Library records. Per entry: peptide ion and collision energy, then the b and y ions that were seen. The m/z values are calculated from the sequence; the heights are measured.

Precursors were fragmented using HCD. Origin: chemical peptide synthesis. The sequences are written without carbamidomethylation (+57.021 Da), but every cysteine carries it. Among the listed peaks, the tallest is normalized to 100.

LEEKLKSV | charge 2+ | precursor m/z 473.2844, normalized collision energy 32
> m/z 118.09, intensità 27 y1
> m/z 205.12, intensità 66 y2
> m/z 243.13, intensità 100 b2
> m/z 287.70, intensità 3 y5²⁺
> m/z 333.21, intensità 49 y3
> m/z 352.22, intensità 11 y6²⁺
> m/z 371.23, intensità 41 b6²⁺
> m/z 372.18, intensità 16 b3
> m/z 414.74, intensità 34 b7²⁺
> m/z 416.74, intensità 16 y7²⁺
> m/z 446.30, intensità 30 y4
> m/z 500.27, intensità 40 b4
> m/z 574.39, intensità 38 y5
> m/z 613.36, intensità 41 b5
> m/z 703.43, intensità 97 y6
> m/z 741.45, intensità 12 b6
> m/z 828.48, intensità 10 b7
> m/z 832.48, intensità 63 y7

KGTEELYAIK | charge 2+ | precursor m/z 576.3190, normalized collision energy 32
> m/z 147.11, intensità 100 y1
> m/z 186.12, intensità 13 b2
> m/z 260.20, intensità 38 y2
> m/z 287.17, intensità 3 b3
> m/z 331.23, intensità 24 y3
> m/z 411.21, intensità 6 b7²⁺
> m/z 416.21, intensità 5 b4
> m/z 446.72, intensità 3 b8²⁺
> m/z 494.30, intensità 15 y4
> m/z 503.27, intensità 2 b9²⁺
> m/z 545.26, intensità 6 b5
> m/z 607.38, intensità 12 y5
> m/z 658.34, intensità 28 b6
> m/z 736.42, intensità 12 y6
> m/z 821.40, intensità 30 b7
> m/z 865.47, intensità 12 y7
> m/z 892.44, intensità 83 b8
> m/z 966.51, intensità 19 y8
> m/z 1005.53, intensità 40 b9
> m/z 1023.54, intensità 71 y9

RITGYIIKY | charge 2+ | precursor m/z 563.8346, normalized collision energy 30
> m/z 182.08, intensità 4 y1
> m/z 310.18, intensità 41 y2
> m/z 423.26, intensità 6 y3
> m/z 428.26, intensità 1 b4
> m/z 473.30, intensità 2 b8²⁺
> m/z 591.32, intensità 19 b5
> m/z 704.41, intensità 60 b6
> m/z 817.49, intensità 100 b7
> m/z 945.59, intensità 5 b8

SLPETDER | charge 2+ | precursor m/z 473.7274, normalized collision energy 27
> m/z 175.12, intensità 1 y1
> m/z 201.12, intensità 7 b2
> m/z 304.16, intensità 12 y2
> m/z 373.67, intensità 100 y6²⁺
> m/z 520.24, intensità 9 y4
> m/z 649.28, intensità 7 y5
> m/z 746.33, intensità 40 y6

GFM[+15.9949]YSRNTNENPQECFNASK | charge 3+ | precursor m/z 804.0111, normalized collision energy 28
> m/z 147.11, intensità 4 y1
> m/z 205.10, intensità 5 b2
> m/z 234.14, intensità 7 y2
> m/z 305.18, intensità 4 y3
> m/z 352.13, intensità 9 b3
> m/z 419.22, intensità 6 y4
> m/z 487.21, intensità 2 b8²⁺
> m/z 515.20, intensità 1 b4
> m/z 540.74, intensità 100 y9²⁺
> m/z 544.23, intensità 5 b9²⁺
> m/z 566.29, intensità 6 y5
> m/z 597.76, intensità 7 y10²⁺
> m/z 608.76, intensità 14 b10²⁺
> m/z 665.78, intensità 10 b11²⁺
> m/z 714.30, intensità 3 b12²⁺
> m/z 726.32, intensità 17 y6
> m/z 758.33, intensità 2 b6
> m/z 769.83, intensità 1 y13²⁺
> m/z 778.33, intensità 1 b13²⁺
> m/z 842.85, intensità 2 b14²⁺
> m/z 855.37, intensità 29 y7
> m/z 872.37, intensità 3 b7
> m/z 904.90, intensità 2 y15²⁺
> m/z 948.42, intensità 10 y16²⁺
> m/z 973.42, intensità 7 b8
> m/z 983.43, intensità 12 y8
> m/z 1029.95, intensità 15 y17²⁺
> m/z 1080.48, intensità 61 y9
> m/z 1087.46, intensità 7 b9
> m/z 1103.47, intensità 7 y18²⁺
> m/z 1194.52, intensità 8 y10
> m/z 1216.51, intensità 12 b10
> m/z 1330.55, intensità 32 b11